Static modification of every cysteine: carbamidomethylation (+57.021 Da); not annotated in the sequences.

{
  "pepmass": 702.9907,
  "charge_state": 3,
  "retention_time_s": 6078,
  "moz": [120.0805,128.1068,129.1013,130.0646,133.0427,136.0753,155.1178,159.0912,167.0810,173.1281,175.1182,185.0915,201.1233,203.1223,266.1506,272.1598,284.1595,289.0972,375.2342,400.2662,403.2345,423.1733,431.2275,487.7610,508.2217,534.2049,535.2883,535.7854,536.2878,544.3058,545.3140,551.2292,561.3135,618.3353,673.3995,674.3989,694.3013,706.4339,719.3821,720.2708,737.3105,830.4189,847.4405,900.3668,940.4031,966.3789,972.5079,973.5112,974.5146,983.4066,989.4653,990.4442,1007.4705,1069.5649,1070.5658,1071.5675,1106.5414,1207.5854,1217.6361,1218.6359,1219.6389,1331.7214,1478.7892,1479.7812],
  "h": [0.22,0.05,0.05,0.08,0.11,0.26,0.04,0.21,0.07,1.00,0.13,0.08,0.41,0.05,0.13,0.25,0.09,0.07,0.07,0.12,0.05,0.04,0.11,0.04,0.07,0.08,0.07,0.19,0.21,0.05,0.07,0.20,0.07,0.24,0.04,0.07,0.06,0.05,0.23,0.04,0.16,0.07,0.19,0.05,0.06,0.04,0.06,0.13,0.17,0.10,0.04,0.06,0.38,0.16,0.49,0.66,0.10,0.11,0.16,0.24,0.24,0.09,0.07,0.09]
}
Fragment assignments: 175.1182 = y1 | 375.2342 = y3 | 561.3135 = y4 | 618.3353 = y5 | 719.3821 = y6 | 847.4405 = y7 | 1007.4705 = y8 | 1106.5414 = y9 | 1207.5854 = y10 | 423.1733 = b3 | 551.2292 = b4 | 737.3105 = b5 | 900.3668 = b6 | 830.4189 = y7-NH3 | 989.4653 = y8-H2O | 990.4442 = y8-NH3 | 534.2049 = b4-NH3 | 983.4066 = b7-H2O | 133.0427 = Imm-C(cam) | 136.0753 = Imm-Y | 159.0912 = Imm-W
Match: (+43.01)-HQNQWYTVCQTGWSLR
ID confidence: highly likely, 90%
Theoretical neutral mass: 2105.9490 Da
Bonds covered: 12 of 15
Taxon: Homo sapiens
Order taken from the database: H1-N3, S14-L15

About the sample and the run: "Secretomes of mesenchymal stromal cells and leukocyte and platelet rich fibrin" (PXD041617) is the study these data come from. The sample under study is from Homo sapiens. The study compares the secreted proteome of human bone marrow mesenchymal stromal cells with that of leukocyte- and platelet-rich fibrin, an established growth-factor therapy, in the context of wound healing and regeneration. Conditioned media from three donors per group were analysed by label-free quantitative proteomics, with an additional pooled sample per group. Enzyme used for proteolysis: trypsin. The instrument was LTQ Orbitrap Elite, and the fragmentation method was HCD.